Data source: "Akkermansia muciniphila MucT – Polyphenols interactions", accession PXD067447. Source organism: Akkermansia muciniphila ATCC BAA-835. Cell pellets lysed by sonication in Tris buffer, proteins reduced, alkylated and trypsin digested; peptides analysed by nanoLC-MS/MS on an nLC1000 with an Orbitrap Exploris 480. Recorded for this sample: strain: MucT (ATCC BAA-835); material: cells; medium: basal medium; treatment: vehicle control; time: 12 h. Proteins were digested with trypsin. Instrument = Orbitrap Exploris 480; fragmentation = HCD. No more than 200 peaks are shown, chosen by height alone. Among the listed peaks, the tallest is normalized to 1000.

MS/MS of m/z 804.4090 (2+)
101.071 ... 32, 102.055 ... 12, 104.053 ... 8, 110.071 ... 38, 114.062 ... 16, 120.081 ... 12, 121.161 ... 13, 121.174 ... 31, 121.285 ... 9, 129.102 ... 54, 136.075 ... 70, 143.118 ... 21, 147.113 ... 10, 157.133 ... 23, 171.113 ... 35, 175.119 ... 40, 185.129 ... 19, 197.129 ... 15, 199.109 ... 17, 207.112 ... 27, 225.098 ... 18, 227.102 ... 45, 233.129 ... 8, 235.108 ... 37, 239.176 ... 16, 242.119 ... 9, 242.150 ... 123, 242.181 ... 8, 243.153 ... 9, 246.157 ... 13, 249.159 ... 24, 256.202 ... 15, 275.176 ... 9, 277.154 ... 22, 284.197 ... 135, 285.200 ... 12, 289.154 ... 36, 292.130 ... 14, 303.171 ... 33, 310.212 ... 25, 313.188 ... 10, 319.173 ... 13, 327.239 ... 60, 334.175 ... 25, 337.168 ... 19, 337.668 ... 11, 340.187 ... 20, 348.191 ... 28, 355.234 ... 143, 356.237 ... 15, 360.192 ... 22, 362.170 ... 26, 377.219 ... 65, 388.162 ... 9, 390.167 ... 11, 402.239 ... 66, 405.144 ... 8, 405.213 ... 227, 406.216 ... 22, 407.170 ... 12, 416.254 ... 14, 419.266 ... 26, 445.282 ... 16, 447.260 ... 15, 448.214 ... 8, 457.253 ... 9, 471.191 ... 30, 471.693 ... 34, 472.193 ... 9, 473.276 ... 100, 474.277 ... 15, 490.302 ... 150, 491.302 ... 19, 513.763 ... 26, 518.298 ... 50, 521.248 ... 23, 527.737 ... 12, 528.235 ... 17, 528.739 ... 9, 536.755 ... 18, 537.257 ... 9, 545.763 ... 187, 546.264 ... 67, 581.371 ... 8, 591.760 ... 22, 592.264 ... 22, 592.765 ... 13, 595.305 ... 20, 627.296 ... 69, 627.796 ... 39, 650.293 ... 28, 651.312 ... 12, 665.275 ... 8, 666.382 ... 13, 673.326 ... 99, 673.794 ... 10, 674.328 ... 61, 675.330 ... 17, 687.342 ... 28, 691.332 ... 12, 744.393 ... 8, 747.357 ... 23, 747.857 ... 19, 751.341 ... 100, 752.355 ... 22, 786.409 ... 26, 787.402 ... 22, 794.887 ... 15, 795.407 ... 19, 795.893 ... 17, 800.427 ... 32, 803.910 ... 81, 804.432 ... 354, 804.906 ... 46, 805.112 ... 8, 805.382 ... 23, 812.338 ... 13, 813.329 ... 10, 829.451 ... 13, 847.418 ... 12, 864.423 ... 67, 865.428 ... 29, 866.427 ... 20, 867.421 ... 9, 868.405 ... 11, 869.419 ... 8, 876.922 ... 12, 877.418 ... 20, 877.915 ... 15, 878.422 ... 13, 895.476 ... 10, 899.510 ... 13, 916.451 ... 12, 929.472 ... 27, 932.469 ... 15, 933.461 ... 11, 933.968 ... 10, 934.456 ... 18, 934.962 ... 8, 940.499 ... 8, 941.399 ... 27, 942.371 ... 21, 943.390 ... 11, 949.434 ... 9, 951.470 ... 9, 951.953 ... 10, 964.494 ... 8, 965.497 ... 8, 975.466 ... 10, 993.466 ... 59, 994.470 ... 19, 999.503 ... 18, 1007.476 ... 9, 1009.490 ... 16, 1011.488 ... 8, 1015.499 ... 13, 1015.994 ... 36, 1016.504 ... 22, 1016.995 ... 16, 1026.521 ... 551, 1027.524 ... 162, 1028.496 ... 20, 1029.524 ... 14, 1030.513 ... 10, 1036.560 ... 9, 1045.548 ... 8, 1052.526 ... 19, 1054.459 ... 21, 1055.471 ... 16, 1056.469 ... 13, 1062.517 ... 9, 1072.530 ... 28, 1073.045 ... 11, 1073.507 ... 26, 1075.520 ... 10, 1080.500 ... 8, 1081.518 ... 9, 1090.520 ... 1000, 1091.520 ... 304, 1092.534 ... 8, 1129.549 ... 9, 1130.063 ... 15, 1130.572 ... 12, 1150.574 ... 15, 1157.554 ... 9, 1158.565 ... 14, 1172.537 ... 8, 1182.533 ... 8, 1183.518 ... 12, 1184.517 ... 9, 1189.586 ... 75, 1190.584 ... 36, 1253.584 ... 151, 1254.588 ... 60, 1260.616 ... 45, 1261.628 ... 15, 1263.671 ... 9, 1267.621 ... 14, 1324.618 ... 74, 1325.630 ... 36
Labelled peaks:
mz,ion
175.119,y1
246.157,y2
521.248,y4
650.293,y5
751.341,y6
864.423,y7
993.466,y8
1090.520,y9
545.763,y9^2
1253.584,y10
627.296,y10^2
1324.618,y11
171.113,b2
284.197,b3
355.234,b4
518.298,b5
744.393,b7
457.253,y4-CH4SO
687.342,y6-CH4SO
800.427,y7-CH4SO
929.472,y8-CH4SO
1026.521,y9-CH4SO
513.763,y9-CH4SO^2
536.755,y9-H2O^2
1189.586,y10-CH4SO
1260.616,y11-CH4SO
143.118,a2
256.202,a3
327.239,a4
490.302,a5
795.407,prec-H2O^2
795.893,prec-NH3^2
157.133,internal IA-CO
185.129,internal IA
199.109,internal PE-CO
207.112,internal AY-CO
227.102,internal PE
235.108,internal AY
242.150,internal GIA
340.187,internal PEI
348.191,internal IAY
390.167,internal YPE
405.144,internal EM(+15.99)Q
405.213,internal GIAY
101.071,Imm-Q
102.055,Imm-E
104.053,Imm-M
136.075,Imm-Y
243.153,internal GIA+i
285.200,b3+i
356.237,b4+i
406.216,internal GIAY+i
491.302,a5+i
537.257,y9-H2O^2+i
546.264,y9^2+i
627.796,y10^2+i
865.428,y7+i
866.427,y7+2i
994.470,y8+i
1027.524,y9-CH4SO+i
1091.520,y9+i
1190.584,y10-CH4SO+i
1254.588,y10+i
1261.628,y11-CH4SO+i
1325.630,y11+i
Sequence: LGIAYPEITEM(+15.99)QAR 0.99
Modified residues: oxidation on M11 | Molecular formula: C70H114N18O23S | Error: +0.6 ppm | Backbone bonds with an ion: 11 of 13 | Source protein: Pyruvate, phosphate dikinase (Amuc_1974, B2UNS1) | Protein positions: 709-722 | Observed mass: 1606.803 Da | Residues whose order the peaks leave open: L1-G2, M11-Q12